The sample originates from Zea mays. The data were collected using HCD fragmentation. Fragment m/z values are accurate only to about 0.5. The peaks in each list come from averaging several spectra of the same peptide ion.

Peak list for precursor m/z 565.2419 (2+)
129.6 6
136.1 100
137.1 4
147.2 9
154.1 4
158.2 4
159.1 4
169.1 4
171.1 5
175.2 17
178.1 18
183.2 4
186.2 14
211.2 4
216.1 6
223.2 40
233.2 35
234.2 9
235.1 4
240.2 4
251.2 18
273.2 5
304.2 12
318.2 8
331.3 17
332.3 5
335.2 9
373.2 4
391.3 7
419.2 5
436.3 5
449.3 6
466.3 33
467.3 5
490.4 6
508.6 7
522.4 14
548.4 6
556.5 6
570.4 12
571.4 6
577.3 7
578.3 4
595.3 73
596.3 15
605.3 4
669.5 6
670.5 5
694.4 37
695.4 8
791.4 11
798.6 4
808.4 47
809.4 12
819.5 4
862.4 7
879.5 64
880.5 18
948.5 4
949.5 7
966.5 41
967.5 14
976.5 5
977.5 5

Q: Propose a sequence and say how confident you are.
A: YSANVEMC[+57.0215]R
Confidence in the match: high, 99%

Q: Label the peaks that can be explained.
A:
- 158.2: y1-NH3
- 175.2: y1
- 223.2: a2
- 233.2: b2-H2O
- 251.2: b2
- 304.2: b3-H2O
- 318.2: y2-NH3
- 335.2: y2
- 419.2: b4-NH3
- 436.3: b4
- 449.3: y3-NH3
- 466.3: y3
- 467.3: y3 isotope
- 556.5: prec-H2O^2
- 577.3: y4-H2O
- 595.3: y4
- 596.3: y4 isotope
- 694.4: y5
- 695.4: y5 isotope
- 791.4: y6-NH3
- 808.4: y6
- 809.4: y6 isotope
- 862.4: y7-NH3
- 879.5: y7
- 880.5: y7 isotope
- 948.5: y8-H2O
- 949.5: y8-NH3
- 966.5: y8
- 967.5: y8 isotope